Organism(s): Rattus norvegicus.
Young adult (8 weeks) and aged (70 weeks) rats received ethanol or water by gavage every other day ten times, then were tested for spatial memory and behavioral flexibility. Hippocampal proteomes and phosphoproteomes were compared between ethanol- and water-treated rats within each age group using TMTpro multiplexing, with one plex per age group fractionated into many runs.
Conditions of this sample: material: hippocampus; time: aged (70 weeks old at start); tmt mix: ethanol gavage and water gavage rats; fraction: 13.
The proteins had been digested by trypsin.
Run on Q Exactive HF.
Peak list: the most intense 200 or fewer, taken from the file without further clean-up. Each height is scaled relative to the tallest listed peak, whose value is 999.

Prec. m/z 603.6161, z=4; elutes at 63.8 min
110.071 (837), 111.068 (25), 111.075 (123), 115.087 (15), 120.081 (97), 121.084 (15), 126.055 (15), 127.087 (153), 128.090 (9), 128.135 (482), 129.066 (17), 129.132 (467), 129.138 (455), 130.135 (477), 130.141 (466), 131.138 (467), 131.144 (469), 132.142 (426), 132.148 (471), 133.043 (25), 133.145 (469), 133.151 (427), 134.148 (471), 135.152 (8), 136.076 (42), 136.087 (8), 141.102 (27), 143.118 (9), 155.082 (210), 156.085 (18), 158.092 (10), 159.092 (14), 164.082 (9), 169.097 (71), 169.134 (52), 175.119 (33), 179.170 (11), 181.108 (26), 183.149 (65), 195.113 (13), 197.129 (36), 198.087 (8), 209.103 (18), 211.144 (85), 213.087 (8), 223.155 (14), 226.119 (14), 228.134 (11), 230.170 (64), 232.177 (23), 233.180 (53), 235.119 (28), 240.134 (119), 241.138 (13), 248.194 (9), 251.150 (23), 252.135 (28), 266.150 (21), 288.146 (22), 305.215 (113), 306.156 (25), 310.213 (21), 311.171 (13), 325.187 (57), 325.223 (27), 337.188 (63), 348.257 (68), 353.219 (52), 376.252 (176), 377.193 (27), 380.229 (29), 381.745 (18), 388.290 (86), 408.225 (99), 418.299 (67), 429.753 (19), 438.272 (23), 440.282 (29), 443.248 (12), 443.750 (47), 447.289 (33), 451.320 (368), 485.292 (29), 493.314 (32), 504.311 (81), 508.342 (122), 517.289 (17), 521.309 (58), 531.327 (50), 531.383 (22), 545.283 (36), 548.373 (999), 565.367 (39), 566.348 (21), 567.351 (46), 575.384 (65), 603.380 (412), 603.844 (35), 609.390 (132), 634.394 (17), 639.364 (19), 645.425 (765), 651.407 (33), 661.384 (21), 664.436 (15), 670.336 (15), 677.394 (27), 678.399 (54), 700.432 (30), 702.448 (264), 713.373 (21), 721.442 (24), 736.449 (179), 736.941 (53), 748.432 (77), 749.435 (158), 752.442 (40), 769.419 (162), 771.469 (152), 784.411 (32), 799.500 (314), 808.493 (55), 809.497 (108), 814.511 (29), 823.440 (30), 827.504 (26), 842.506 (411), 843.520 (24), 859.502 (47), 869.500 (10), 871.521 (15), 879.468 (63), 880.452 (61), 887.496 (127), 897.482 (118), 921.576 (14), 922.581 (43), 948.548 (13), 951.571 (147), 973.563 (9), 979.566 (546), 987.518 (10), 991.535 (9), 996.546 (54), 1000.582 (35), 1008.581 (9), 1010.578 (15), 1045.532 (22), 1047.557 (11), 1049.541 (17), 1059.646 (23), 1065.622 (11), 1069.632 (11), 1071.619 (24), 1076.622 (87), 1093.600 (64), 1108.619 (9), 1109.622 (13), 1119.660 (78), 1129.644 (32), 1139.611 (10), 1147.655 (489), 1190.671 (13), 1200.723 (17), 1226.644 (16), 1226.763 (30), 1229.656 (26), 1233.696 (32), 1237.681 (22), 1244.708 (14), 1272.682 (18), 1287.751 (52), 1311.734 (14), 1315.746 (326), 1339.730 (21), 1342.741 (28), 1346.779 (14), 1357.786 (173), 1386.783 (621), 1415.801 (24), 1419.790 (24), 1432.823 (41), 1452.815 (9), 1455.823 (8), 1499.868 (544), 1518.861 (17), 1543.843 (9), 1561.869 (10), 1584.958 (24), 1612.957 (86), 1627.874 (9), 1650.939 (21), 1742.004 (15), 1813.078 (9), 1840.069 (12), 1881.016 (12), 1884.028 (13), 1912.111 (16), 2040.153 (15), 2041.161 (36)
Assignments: 451.320 -> y1 | 548.373 -> y2 | 645.425 -> y3 | 702.448 -> y4 | 799.500 -> y5 | 376.252 -> b1 | 447.289 -> b2 | 504.311 -> b3 | 700.432 -> b5 | 771.469 -> b6 | 842.506 -> b7 | 979.566 -> b8 | 1076.622 -> b9 | 1147.655 -> b10 | 1244.708 -> b11 | 1315.746 -> b12 | 1386.783 -> b13 | 1499.868 -> b14 | 1612.957 -> b15 | 1129.644 -> b10-18 | 348.257 -> a1 | 814.511 -> a7 | 951.571 -> a8 | 1119.660 -> a10 | 1287.751 -> a12 | 1584.958 -> a15 | 127.087 -> PG-28 internal | 129.066 -> AG internal | 141.102 -> PA-28 internal | 155.082 -> PG internal | 169.097 -> PA internal | 169.134 -> VP-28 internal | 181.108 -> AH-28 internal | 183.149 -> LP-28 internal | 195.113 -> PP internal | 197.129 -> VP internal | 209.103 -> AH internal | 211.144 -> LP internal | 228.134 -> AGV internal | 235.119 -> HP internal | 240.134 -> PAA internal | 252.135 -> PGP internal | 266.150 -> PAP internal | 306.156 -> AHP internal | 311.171 -> APAA internal | 325.187 -> AGVP internal | 337.188 -> PAPA internal | 353.219 -> PAAL internal | 377.193 -> PAAH internal | 408.225 -> PAPAA internal | 521.309 -> PAPAAL internal | 545.283 -> PAAHPA internal | 110.071 -> immonium H | 305.215 -> tag ion | 128.135 -> reporter ion | 129.132 -> reporter ion | 129.138 -> reporter ion | 130.135 -> reporter ion | 130.141 -> reporter ion | 131.138 -> reporter ion | 131.144 -> reporter ion | 132.142 -> reporter ion | 132.148 -> reporter ion | 133.145 -> reporter ion | 133.151 -> reporter ion | 134.148 -> reporter ion | 135.152 -> reporter ion | 111.075 -> immonium H M+1 | 128.090 -> PG-28 internal M+1 | 156.085 -> PG internal M+1 | 241.138 -> PAA internal M+1
Suggested sequence: (tmtpro)-AAGVPAAHPAPAALLPGPPK(tmtpro) (confidence 99%)
Chemical formula: C100[13C]14H185N25[15N]4O27
Precursor mass error: +0.3 ppm
Backbone bonds with an ion: 18 of 19
Protein: Neuronal tyrosine-phosphorylated phosphoinositide-3-kinase adaptor 1 (Nyap1, D3ZDP7)
Species: Rattus norvegicus
Measured neutral mass: 2410.435 Da
Stretches of unproven order: V4-P5